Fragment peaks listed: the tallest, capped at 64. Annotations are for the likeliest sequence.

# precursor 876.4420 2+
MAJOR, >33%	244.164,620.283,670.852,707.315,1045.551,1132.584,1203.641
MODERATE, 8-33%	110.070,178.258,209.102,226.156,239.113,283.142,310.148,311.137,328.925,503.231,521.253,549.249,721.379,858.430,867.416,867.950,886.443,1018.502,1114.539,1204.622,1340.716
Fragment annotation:
| m/z | ion |
|---|---|
| 244.164 | y2+ |
| 1045.551 | y10+ |
| 1132.584 | y11+ |
| 1203.641 | y12+ |
| 1340.716 | y13+ |
| 670.852 | y13++ |
| 721.379 | y14++ |
| 311.137 | b2+ |
| 549.249 | b4+ |
| 620.283 | b5+ |
| 707.315 | b6+ |
| 1018.502 | b9+ |
| 226.156 | y2-H2O+ |
| 283.142 | a2+ |
| 521.253 | a4+ |
| 209.102 | internal HA |
| 239.113 | internal TH |
| 310.148 | internal THA |
| 110.070 | immonium H |
First choice: YFTHASPTLFNAGTPK 0.90
Theoretical neutral mass: 1750.8679 Da | Precursor error: +0.9 ppm | Matched intensity: 79% | Bond coverage: 7 of 15 | Neutral mass: 1750.869 Da

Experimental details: Sample conditions: organism: Saccharomyces cerevisiae. The protein sample was treated with trypsin for digestion. Peptides were fragmented with HCD.